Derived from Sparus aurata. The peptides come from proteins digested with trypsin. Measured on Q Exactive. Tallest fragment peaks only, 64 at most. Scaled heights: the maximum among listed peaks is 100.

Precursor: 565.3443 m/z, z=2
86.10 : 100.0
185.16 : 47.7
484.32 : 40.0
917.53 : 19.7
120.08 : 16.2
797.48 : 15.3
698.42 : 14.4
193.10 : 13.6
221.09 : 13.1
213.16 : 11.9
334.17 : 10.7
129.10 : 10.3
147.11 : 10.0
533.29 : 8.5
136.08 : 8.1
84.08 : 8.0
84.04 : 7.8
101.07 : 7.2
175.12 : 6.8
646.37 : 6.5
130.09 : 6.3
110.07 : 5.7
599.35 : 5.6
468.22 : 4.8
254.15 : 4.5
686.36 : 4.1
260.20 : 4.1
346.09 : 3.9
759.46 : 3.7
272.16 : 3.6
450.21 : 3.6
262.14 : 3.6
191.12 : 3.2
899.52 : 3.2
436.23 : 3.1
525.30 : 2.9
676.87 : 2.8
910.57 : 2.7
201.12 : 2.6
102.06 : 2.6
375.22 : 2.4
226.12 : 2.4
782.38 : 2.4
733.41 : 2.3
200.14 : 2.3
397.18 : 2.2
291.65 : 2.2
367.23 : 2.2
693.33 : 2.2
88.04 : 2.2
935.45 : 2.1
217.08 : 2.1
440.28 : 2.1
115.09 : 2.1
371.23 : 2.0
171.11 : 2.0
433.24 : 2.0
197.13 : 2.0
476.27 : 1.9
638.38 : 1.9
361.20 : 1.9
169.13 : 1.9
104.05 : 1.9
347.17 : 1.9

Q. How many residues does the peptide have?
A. Residue count: 11.

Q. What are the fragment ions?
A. 147.11 -> y1+, 262.14 -> y2+, 375.22 -> y3+, 476.27 -> y4+, 533.29 -> y5+, 646.37 -> y6+, 759.46 -> y7+, 917.53 -> y9+, 213.16 -> b2+, 371.23 -> b4+, 129.10 -> y1-H2O+, 130.09 -> y1-NH3+, 899.52 -> y9-H2O+, 185.16 -> a2+, 171.11 -> internal IG, 254.15 -> internal IGT-H2O, 272.16 -> internal IGT, 84.08 -> K-NH3 immonium, 86.10 -> L/I immonium, 88.04 -> D immonium

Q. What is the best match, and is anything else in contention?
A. VIGTLLGTIDK
Estimated probability: 99%
Other contenders: none in contention
Apparently also in the isolation window: GYIVVDPVLR (2+, m/z 565.83): 175.12 -> y1+, 221.09 -> b2+, 334.17 -> b3+, 433.24 -> b4+, 484.32 -> y4+, 599.35 -> y5+, 698.42 -> y6+, 797.48 -> y7+, 910.57 -> y8+